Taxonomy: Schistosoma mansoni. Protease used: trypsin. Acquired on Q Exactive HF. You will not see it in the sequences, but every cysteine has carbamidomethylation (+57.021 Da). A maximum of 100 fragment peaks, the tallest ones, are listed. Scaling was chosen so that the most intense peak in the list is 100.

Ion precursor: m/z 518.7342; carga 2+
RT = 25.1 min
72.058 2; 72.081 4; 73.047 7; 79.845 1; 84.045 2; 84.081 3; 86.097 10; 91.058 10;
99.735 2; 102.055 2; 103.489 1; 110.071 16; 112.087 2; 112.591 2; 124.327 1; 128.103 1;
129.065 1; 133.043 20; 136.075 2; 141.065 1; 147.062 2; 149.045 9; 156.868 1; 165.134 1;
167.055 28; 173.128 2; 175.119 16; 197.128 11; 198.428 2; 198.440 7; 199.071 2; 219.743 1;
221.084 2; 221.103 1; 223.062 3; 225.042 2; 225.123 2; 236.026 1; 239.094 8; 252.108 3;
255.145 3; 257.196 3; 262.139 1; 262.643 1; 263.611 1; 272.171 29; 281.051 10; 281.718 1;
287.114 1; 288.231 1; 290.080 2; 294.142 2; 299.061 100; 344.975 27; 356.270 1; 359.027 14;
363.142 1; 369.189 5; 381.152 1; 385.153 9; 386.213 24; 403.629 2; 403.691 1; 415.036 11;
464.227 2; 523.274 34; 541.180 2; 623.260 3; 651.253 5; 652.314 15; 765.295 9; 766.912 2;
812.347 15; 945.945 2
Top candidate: (pyro)-QLCEHNPR - 99%
Mods: cyclisation to pyroglutamate on the N-terminus
Chemical formula: C42H65N15O14S
Matched intensity: 44%
Protein's organism: Schistosoma mansoni
Measured neutral mass: 1035.454 Da
Order taken from the database: Q1-L2
Fragment annotation: 84.045: a1, 86.097: immonium L/I, 102.055: immonium E, 110.071: immonium H, 112.087: immonium R-17, 133.043: immonium C(cam), 175.119: y1, 197.128: a2, 225.123: b2, 255.145: y2-17, 262.139: y4^2, 272.171: y2, 363.142: EHN-18 internal, 369.189: y3-17, 381.152: EHN internal, 385.153: b3, 386.213: y3, 523.274: y4, 541.180: CEHN internal, 623.260: a5, 651.253: b5, 652.314: y5, 765.295: b6, 812.347: y6